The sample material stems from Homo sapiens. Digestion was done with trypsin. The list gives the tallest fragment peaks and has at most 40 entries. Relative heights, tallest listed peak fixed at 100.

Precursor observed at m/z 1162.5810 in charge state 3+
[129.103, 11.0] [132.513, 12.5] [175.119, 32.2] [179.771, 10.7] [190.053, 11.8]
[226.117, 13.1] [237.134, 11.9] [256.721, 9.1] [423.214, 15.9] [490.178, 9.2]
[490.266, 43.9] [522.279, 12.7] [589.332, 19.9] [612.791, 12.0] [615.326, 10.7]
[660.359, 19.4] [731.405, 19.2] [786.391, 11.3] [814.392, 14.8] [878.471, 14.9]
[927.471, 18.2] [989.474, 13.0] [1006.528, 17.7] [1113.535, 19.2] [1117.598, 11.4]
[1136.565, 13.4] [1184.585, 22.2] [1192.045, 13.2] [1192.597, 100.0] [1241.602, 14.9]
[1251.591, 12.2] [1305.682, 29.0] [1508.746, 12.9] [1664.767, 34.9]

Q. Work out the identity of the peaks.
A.
175.12	y1
490.27	y4
589.33	y5
660.36	y6
731.41	y7
878.47	y8
1006.53	y9
1192.60	y11
1305.68	y12
1664.77	y15
989.47	y18^2+
237.13	b2
423.21	b3
522.28	b4
814.39	b6
927.47	b7
1113.54	b9
1184.59	b10
1241.60	b11
1508.75	b14
612.79	b11-NH3^2+
786.39	a6
226.12	internal AGP

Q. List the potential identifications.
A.
1) VHWVYQ[+0.9840]LGEAGPAVLSIDEDIGEQFAAVSLDR | 0.95

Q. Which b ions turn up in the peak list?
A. b2, b3, b4, b6, b7, b9, b10, b11 and b14.

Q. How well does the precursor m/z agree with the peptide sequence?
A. Referenced to the computed m/z of 1162.5790, the error is +1.8 ppm.

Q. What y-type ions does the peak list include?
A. y1, y4, y5, y6, y7, y8, y9, y11, y12, y15 and y18.

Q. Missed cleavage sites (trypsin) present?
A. None.